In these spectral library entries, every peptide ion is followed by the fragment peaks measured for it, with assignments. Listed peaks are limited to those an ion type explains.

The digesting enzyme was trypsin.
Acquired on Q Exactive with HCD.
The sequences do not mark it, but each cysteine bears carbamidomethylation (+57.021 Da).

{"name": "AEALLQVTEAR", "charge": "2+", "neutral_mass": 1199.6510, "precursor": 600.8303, "mz": [84.0447,86.0967,101.0709,102.0550,157.1329,173.0914,175.1181,185.1276,199.1795,201.0860,227.1739,242.1488,246.1548,272.1228,298.2114,314.1699,355.2325,357.2121,375.1965,385.2059,408.7300,470.2972,476.2441,498.2896,575.3118,685.3577,686.3442,703.3693,816.4529,929.5369,1000.5742], "RelativeIntensity": [9,51,10,9,13,30,24,17,7,67,6,10,16,100,9,8,4,24,10,31,6,8,34,8,48,5,10,98,92,26,31], "ion": ["imm. E-H2O","imm. L/I","imm. Q","imm. E","internal AL-CO","a2","y1","internal AL","internal LL-CO","b2","internal LL","internal LQ","y2","b3","internal ALL","internal EAL","internal LLQ","a4","y3","b4","y7^2+","a5","y4","b5","y5","y6-H2O","y6-NH3","y6","y7","y8","y9"]}
Certainty: 99%

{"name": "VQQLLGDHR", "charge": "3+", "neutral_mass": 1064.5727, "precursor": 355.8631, "mz": [84.0447,86.0967,101.0709,110.0713,112.0867,158.0920,175.1183,210.1231,211.1049,214.1541,228.1333,242.1486,242.6157,257.1239,299.1570,312.1761,410.7241,411.2178,474.7512,475.2469,484.2236,597.3052,710.3893], "RelativeIntensity": [16,100,10,8,4,4,25,3,7,6,11,15,5,3,5,52,7,11,7,12,30,19,7], "ion": ["imm. Q-NH3","imm. L/I","imm. Q","imm. H","imm. R-NH3","y1-NH3","y1","b2-H2O","b2-NH3","internal QL-CO","b2","internal QL","y4^2+","internal QQ","y5^2+","y2","y7-H2O^2+","y7-NH3^2+","y8-H2O^2+","y8-NH3^2+","y4","y5","y6"]}
Certainty: 99%